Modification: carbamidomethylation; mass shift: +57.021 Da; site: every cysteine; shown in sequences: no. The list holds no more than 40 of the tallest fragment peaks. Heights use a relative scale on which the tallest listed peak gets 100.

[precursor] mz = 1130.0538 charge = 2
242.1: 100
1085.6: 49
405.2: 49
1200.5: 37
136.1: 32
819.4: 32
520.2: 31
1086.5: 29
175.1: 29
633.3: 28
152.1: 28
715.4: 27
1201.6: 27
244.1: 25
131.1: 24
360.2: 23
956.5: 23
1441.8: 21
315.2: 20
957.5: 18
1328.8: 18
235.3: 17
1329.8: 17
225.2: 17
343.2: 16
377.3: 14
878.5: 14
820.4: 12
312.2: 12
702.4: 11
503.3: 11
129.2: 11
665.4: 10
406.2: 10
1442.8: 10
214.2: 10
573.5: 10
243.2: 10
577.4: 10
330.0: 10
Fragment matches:
- y(1)+ +R, 175.1
- y(3)+ +GQ, 360.2
- y(4)+ +C, 520.2
- y(5)+ +I, 633.3
- y(6)+ +W, 819.4
- y(7)+ +H, 956.5
- y(8)+ +E, 1085.6
- y(9)+ +D, 1200.5
- y(10)+ +K, 1328.8
- y(11)+ +L, 1441.8
- y(14)++ +NEA, 878.5
- b(2)+ +LQ, 242.1
- b(3)+ +Y, 405.2
- y(3)-NH3+, 343.2
- y(4)-NH3+, 503.3
- b(2)-NH3+, 225.2
- a(2)+, 214.2
- a(3)+, 377.3
- immonium Y, 136.1
- b(3)+ iso1, 406.2
- y(6)+ iso1, 820.4
- y(8)+ iso1, 1086.5
- y(9)+ iso1, 1201.6
- y(10)+ iso1, 1329.8
- y(11)+ iso1, 1442.8
Peptide matches:
#1 LQYVNEALKDEHWICGQR 99%
Mods: only the fixed ones | Theoretical neutral mass: 2258.0902 Da | Error: +1.2 ppm | Matched intensity: 73% | Protein: Glutathione S-transferase GstA (gstA, P0A9D3) | Observed mass: 2258.093 Da

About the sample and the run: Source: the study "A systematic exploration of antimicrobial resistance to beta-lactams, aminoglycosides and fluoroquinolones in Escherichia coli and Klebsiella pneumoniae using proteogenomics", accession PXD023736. This one is from Escherichia coli. Digestion enzyme: trypsin. Fragmentation by HCD; spectra measured on Orbitrap Fusion Lumos. Fragment m/z values are accurate only to about 0.5.